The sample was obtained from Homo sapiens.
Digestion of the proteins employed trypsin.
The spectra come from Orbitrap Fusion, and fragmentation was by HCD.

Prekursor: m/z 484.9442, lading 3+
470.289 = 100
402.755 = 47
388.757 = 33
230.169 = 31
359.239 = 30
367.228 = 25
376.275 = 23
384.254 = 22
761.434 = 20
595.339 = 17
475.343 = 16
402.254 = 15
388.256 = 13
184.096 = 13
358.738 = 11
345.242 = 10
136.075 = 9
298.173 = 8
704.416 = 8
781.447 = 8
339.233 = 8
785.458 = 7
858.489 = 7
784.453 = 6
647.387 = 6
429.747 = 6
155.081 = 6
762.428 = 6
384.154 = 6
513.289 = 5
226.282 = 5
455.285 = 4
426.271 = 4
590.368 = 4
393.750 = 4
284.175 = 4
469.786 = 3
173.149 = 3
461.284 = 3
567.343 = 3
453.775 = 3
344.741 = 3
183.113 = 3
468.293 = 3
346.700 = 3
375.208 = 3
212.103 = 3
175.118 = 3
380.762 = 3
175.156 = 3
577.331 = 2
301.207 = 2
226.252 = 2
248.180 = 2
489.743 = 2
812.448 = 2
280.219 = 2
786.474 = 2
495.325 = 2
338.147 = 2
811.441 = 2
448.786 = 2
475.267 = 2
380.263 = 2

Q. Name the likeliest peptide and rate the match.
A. [TMT6plex]-HK[Succinyl]PGGGDVK[TMT6plex] - 0.90

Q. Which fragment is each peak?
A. tag ion = 230.169; b1 = 367.228; y1 = 376.275; y6 = 761.434; b2 = 595.339; y2 = 475.343; b2²⁺ = 298.173; y5 = 704.416; a1 = 339.233; y7 = 858.489; y4 = 647.387; y7²⁺ = 429.747; int. PGGGD = 384.154; y3 = 590.368; a2 = 567.343; b3²⁺ = 346.700; b4²⁺ = 375.208; int. PGG = 212.103; b2-H2O = 577.331; b7²⁺ = 489.743

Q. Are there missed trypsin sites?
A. No, none.

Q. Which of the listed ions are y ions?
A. y1, y2, y3, y4, y5, y6 and y7.

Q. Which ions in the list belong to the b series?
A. b1, b2, b3, b4 and b7.

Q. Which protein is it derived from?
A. Microtubule-associated protein 4 (MAP4, P27816), residues 1047 to 1055.